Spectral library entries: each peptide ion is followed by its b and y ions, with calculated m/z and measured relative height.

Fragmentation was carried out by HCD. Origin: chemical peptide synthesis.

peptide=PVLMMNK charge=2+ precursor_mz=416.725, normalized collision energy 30
735.389 ... 460 = y6
636.321 ... 1000 = y5
523.237 ... 370 = y4
441.253 ... 140 = b4
392.196 ... 470 = y3
310.213 ... 240 = b3
261.156 ... 480 = y2
197.128 ... 730 = b2
147.113 ... 380 = y1

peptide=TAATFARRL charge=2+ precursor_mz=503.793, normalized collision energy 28
834.494 ... 110 = y7
719.383 ... 140 = b7
662.410 ... 70 = y5
453.269 ... 170 = y8++
438.246 ... 590 = b8++
417.751 ... 210 = y7++
382.232 ... 70 = y6++
345.177 ... 170 = b4
288.203 ... 130 = y2
244.129 ... 340 = b3
173.092 ... 1000 = b2
132.102 ... 190 = y1

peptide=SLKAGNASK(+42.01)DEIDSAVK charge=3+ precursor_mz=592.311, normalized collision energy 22
1046.536 ... 180 = y9
899.495 ... 60 = b9
876.431 ... 1000 = y8
787.905 ... 470 = y15++
761.404 ... 280 = y7
729.389 ... 70 = b8
723.857 ... 110 = y14++
686.341 ... 80 = b13++
642.357 ... 210 = b7
632.361 ... 280 = y6
628.828 ... 50 = b12++
602.806 ... 50 = y11++
572.286 ... 260 = b11++
571.320 ... 140 = b6
567.288 ... 210 = y10++
523.772 ... 170 = y9++
519.277 ... 210 = y5
507.764 ... 270 = b10++
450.251 ... 70 = b9++
438.719 ... 60 = y8++
404.250 ... 40 = y4
365.198 ... 50 = b8++
201.123 ... 130 = b2
147.113 ... 200 = y1

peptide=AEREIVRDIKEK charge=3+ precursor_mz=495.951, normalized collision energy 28
670.370 ... 1000 = b11++
632.361 ... 30 = y5
605.849 ... 720 = b10++
599.315 ... 30 = b5
565.332 ... 40 = y9++
541.801 ... 80 = b9++
517.334 ... 100 = y4
500.811 ... 130 = y8++
486.231 ... 70 = b4
485.259 ... 500 = b8++
427.746 ... 70 = b7++
404.250 ... 20 = y3
357.188 ... 20 = b3
276.155 ... 110 = y2
201.087 ... 30 = b2
147.113 ... 380 = y1